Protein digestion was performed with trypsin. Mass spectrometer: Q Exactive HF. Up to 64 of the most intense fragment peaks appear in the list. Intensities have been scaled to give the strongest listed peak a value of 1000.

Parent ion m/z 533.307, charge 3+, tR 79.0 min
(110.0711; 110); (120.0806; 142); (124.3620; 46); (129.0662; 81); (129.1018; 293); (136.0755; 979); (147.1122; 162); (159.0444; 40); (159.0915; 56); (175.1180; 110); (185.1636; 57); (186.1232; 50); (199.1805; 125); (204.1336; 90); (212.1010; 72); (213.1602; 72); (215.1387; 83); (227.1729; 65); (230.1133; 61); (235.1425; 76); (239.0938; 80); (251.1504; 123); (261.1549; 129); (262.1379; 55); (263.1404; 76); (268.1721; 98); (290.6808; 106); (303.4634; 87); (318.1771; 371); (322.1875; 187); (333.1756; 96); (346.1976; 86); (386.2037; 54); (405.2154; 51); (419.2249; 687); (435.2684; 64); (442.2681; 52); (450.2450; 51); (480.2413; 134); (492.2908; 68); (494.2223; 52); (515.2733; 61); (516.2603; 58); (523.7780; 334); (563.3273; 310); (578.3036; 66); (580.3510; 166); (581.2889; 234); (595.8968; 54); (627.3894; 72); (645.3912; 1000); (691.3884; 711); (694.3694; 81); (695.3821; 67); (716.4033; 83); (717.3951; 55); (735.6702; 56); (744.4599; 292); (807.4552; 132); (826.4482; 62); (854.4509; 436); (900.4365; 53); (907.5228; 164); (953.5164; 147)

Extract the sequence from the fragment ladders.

Precursor at m/z 533.307 and 3+, hence neutral mass 1596.899 Da.

The y series is read from the C-terminus and starts from water plus a proton (19.018):
y1 147.1122: +128.0944 = K
y2 204.1336: +57.0214 = G
y3 261.1549: +57.0213 = G
y4 318.1771: +57.0222 = G
y5 419.2249: +101.0478 = T
y7 645.3912: +226.1663 = possibly L/I + L/I
y8 744.4599: +99.0687 = V
y9 907.5228: +163.0629 = Y
Spacing between the final y ion and MH+: 690.38 = an open gap

In the b series, reading runs from the N-terminus and begins at a proton (1.007):
b2 251.1504: +250.1431 = a gap that could be H + L/I
b3 322.1875: +71.0371 = A
b4 435.2684: +113.0809 = L/I
b5 492.2908: +57.0224 = G
b6 563.3273: +71.0365 = A
b7 691.3884: +128.0611 = Q
b8 854.4509: +163.0625 = Y
b9 953.5164: +99.0655 = V

Together the steps give {250.1431}ALGAQYV{226.1663}TGGGK, with each open stretch written as its mass. I and L are not distinguished.

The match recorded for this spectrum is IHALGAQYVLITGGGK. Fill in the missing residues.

250.1431 Da is IH, whose residues add up to 250.143.
226.1663 Da is LI, whose residues add up to 226.168.
The whole peptide comes to 1596.899 Da, against 1596.899 measured.

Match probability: 0.99
Labelled peaks: y1 = 147.11, y2 = 204.13, y3 = 261.15, y4 = 318.18, y5 = 419.22, y7 = 645.39, y8 = 744.46, y9 = 907.52, b2 = 251.15, b3 = 322.19, b4 = 435.27, b5 = 492.29, b6 = 563.33, b7 = 691.39, b7++ = 346.20, b8 = 854.45, b9 = 953.52, y1-H2O = 129.10, y2-H2O = 186.12, b15-H2O++ = 717.40, GA internal = 129.07, VL-CO internal = 185.16, LI-CO internal = 199.18, VL internal = 213.16, IT internal = 215.14, LI internal = 227.17, YV-CO internal = 235.14, YV internal = 263.14, H immonium = 110.07, Y immonium = 136.08